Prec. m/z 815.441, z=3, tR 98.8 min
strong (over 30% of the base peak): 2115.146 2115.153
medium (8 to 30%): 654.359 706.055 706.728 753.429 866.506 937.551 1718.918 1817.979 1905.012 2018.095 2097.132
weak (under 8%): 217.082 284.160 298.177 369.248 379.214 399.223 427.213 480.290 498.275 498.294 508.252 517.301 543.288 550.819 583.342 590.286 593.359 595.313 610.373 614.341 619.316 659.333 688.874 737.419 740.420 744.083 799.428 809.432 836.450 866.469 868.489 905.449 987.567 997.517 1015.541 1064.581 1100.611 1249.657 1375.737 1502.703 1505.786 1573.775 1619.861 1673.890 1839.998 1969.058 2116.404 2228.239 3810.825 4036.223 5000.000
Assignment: TDIPLSVTLEQFYALVHQLEK (confidence 99%)
Molecular formula: C113H178N26O34
Share of listed intensity explained: 60%
Backbone bonds with an ion: 14 of 20
Observed mass: 2443.301 Da
Explained peaks:
b2 217.082
int. PLS 298.177
a4 399.223
b4 427.213
int. PLSVT 498.294
int. HQLE 508.252
y4 517.301
y5 654.359
y6 753.429
y13++ 809.432
y7 866.506
y8 937.551
y9 1100.611
y11 1375.737
b15-H2O 1673.890
y14 1718.918
y15 1817.979
y16 1905.012
y17 2018.095
y18-H2O 2097.132
y18 2115.146
y19 2228.239

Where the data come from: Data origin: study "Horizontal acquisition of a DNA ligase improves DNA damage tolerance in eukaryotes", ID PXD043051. Origin (species): Adineta vaga. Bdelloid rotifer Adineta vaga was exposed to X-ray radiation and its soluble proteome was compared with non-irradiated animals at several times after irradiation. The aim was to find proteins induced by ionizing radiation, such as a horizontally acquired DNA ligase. The sample: material: whole animal soluble protein extract. Proteolytic enzyme: trypsin. Analysis was carried out on timsTOF Pro.